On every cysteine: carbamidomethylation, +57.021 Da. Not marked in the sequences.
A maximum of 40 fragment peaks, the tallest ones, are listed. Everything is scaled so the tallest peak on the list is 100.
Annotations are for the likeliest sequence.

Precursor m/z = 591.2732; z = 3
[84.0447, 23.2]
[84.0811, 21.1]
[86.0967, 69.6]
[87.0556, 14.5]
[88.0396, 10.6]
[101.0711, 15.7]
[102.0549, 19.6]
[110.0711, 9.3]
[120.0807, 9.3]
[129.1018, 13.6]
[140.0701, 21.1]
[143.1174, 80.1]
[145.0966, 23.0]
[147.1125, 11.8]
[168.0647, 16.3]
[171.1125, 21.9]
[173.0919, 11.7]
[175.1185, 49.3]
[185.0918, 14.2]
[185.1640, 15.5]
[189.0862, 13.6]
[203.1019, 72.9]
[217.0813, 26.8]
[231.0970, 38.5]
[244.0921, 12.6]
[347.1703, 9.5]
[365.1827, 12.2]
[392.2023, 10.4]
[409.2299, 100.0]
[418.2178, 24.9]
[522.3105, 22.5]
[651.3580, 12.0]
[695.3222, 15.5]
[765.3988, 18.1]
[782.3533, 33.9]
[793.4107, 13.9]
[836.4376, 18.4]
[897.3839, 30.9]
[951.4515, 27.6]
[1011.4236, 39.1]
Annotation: 409.2299 = y3; 203.1019 = a2; 86.0967 = immonium L/I; 175.1185 = y1; 231.0970 = b2; 951.4515 = y8; 217.0813 = int. ES; 84.0447 = immonium E-H2O; 522.3105 = y4; 102.0549 = immonium E; 836.4376 = y7; 765.3988 = y6; 87.0556 = immonium N; 189.0862 = int. ES-CO; 244.0921 = int. NE; 651.3580 = y5; 88.0396 = immonium D; 392.2023 = y3-NH3; 110.0711 = immonium H
Likeliest peptide: TESESSSLDANEIPHR, 99%
Modifications: none | Molecular formula: C71H114N22O31 | Calculated mass: 1770.8020 Da | Mass error: -2.4 ppm | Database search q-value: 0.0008 | Protein match: Large subunit GTPase 1 homolog (Lsg1, Q3UM18) | Measured neutral mass: 1770.798 Da | Order not shown by the fragments: T1-E2, S3-L8, P14-H15

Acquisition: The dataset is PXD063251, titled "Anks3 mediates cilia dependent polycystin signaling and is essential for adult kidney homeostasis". Organism(s): Mus musculus. The digest was prepared with trypsin. Spectra from Q Exactive Plus.